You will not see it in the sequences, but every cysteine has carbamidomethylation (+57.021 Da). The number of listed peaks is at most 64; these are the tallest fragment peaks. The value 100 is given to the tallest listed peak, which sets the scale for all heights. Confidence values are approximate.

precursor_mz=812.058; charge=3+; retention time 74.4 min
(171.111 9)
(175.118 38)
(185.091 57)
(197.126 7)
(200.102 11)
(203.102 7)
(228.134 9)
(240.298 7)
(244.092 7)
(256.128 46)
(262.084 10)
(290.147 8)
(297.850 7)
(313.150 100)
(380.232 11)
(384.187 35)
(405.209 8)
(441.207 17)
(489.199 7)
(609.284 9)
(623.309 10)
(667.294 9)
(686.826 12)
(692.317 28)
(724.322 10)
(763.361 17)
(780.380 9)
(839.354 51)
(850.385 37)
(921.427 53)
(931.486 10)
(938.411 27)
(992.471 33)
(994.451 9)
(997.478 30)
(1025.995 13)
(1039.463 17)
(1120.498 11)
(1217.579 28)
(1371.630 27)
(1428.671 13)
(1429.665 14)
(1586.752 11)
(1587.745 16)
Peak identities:
  175.118 y1
  185.091 b2
  200.102 internal AAG
  203.102 internal TT
  228.134 a3
  256.128 b3
  290.147 y2
  313.150 b4
  384.187 b5
  441.207 b6
  609.284 y13++
  692.317 y6
  763.361 y7
  850.385 y8
  921.427 y9
  992.471 y10
  997.478 y23++
  1025.995 y24++
  1217.579 b16
  1371.630 y15
  1428.671 y16
  1429.665 y16 13C
  1586.752 y18
  1587.745 y18 13C
Candidates, best first: {"[Acetyl]-AAAGAGPGPGVSAGPGPGAAASATTAEDR": "99%"}
Elemental formula: C100H160N32O39 | Calculated mass: 2433.1520 Da | Explained intensity: 73% | Cleavages seen: 16 of 28 | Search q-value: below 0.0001 | Protein: Set1/Ash2 histone methyltransferase complex subunit ASH2 (Ash2l, Q91X20) | Location: 2-30 | Protein's organism: Mus musculus | Precursor neutral mass: 2433.152 Da | Residues whose order the peaks leave open: A1-A2, P7-V11, S12-A13, P15-G16, P17-A19, T24-E27

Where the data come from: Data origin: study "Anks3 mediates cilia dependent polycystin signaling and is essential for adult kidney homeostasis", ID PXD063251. The sample was obtained from Mus musculus. Peptides were generated by digestion with trypsin. Instrument: Q Exactive Plus.